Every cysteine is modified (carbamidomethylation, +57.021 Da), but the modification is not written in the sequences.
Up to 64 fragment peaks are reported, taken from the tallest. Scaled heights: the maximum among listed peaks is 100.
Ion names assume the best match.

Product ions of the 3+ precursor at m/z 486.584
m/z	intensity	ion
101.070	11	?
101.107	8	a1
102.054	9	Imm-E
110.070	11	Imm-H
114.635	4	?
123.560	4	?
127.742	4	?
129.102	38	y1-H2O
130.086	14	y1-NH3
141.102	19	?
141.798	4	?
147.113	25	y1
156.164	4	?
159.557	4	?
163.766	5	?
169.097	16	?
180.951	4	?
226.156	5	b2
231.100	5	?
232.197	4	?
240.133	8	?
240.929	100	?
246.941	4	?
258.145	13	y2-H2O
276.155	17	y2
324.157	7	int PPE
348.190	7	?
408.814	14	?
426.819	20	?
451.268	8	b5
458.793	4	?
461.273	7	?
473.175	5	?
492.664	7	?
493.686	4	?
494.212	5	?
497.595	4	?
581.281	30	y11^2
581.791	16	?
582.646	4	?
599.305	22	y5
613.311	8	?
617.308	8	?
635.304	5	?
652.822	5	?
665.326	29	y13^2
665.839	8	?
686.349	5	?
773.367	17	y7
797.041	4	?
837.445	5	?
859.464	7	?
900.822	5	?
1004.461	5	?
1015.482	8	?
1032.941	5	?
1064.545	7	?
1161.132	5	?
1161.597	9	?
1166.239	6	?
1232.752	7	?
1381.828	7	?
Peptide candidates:
1) KPAPGPHSSPPEEK - confident, 99%
PTMs: none | Observed mass: 1456.730 Da

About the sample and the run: Material from Homo sapiens was analysed. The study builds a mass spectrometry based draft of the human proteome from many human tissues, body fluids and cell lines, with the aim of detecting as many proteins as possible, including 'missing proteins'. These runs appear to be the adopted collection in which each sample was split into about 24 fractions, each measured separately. Protein cleavage by trypsin. The method of fragmentation was HCD.